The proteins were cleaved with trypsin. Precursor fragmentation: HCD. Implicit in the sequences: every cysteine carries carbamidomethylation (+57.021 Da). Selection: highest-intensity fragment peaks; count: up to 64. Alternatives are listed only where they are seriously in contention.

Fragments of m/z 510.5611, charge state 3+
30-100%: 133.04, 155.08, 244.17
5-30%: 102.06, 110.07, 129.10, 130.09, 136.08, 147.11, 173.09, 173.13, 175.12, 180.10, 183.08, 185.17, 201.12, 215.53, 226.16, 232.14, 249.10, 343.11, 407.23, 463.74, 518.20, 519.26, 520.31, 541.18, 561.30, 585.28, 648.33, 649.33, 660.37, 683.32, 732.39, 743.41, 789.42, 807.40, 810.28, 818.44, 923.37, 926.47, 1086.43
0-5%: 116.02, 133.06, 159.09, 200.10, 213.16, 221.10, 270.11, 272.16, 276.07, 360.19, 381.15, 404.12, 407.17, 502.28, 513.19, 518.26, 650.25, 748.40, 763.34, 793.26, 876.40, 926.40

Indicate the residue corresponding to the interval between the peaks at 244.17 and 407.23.
The gap is 163.06, which matches tyrosine (Y), residue mass 163.06.

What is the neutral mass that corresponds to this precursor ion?
The expression (m/z − 1.00728) × 3 evaluates to 1528.661 Da.

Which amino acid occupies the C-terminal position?
Lysine, written K.

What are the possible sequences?
#1 EACDQHGPDLYPK (99%)

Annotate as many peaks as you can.
147.11: y1+
244.17: y2+
407.23: y3+
520.31: y4+
732.39: y6+
789.42: y7+
926.47: y8+
463.74: y8++
585.28: y10++
129.10: y1-H2O+
130.09: y1-NH3+
226.16: y2-H2O+
519.26: y9-NH3++
183.08: b2-H2O+
343.11: b3-H2O+
102.06: a1+
173.09: a2+
155.08: internal-GP
270.11: internal-GPD
276.07: internal-CD
381.15: internal-DQH
404.12: internal-CDQ
407.17: internal-HGPD
541.18: internal-CDQH
110.07: imm H
133.04: imm C(cam)
136.08: imm Y

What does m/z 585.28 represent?
The peak at m/z 585.28 belongs to y10++, i.e. the last 10 residues (DQHGPDLYPK), charge 2+.

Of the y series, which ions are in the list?
y1, y2, y3, y4, y6, y7, y8 and y10.

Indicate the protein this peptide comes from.
Oxygen-dependent coproporphyrinogen-III oxidase, mitochondrial (CPOX, P36551, Homo sapiens), residues 302 to 314.

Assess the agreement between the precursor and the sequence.
Calculated m/z: 510.5612; error: -0.1 ppm.